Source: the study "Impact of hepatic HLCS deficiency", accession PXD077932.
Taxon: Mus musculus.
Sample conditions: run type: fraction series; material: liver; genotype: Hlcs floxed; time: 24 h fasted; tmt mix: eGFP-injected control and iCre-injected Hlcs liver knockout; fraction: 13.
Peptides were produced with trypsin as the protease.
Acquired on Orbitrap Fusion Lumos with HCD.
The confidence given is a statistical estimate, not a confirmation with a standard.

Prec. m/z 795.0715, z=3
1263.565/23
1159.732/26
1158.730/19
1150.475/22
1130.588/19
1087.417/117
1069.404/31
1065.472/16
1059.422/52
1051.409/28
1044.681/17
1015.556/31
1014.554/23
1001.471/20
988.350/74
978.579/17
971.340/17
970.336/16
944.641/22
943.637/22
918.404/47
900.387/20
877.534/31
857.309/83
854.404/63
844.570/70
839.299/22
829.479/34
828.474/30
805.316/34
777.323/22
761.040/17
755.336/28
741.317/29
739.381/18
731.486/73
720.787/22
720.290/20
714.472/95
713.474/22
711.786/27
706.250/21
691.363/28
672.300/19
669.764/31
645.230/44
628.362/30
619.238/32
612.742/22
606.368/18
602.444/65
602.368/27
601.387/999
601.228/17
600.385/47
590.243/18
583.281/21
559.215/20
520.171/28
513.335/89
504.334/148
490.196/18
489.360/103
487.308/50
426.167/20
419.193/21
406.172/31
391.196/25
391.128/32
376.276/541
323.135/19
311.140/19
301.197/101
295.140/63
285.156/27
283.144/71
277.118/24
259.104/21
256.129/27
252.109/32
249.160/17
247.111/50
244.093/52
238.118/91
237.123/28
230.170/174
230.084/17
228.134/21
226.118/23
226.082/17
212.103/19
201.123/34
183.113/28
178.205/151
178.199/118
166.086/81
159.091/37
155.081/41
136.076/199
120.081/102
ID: VM(ox)AGDEWLFEGPGTYIPQK(tmt)
Probability correct: 0.90
Molecular formula: C107[13C]4H164N23[15N]O32S | Matched intensity: 57% | From protein: Major vault protein (Mvp, Q9EQK5) | Residues: 137-155 | Species: Mus musculus | Precursor neutral mass: 2382.193 Da | Order taken from the database: V1-M2, A3-D5, E10-G13
Labelled peaks:
  120.08 Imm-F
  136.08 Imm-Y
  155.08 int. GP
  159.09 Imm-W
  183.11 b2-64
  212.10 int. GPG
  226.12 int. PQ
  230.17 intact tag
  238.12 int. PGT-18
  244.09 int. AGD
  247.11 b2
  256.13 int. PGT
  277.12 int. FE
  301.20 y3^2
  376.28 y1
  391.13 int. M(ox)AGD
  419.19 int. PGTY
  487.31 y2-17
  490.20 b5
  504.33 y2
  601.23 b6-18
  601.39 y3
  619.24 b6
  714.47 y4
  741.32 b7-64
  777.32 a7
  805.32 b7
  854.40 b8-64
  877.53 y5
  900.39 b8-18
  918.40 b8
  978.58 y6
  1001.47 b9-64
  1065.47 b9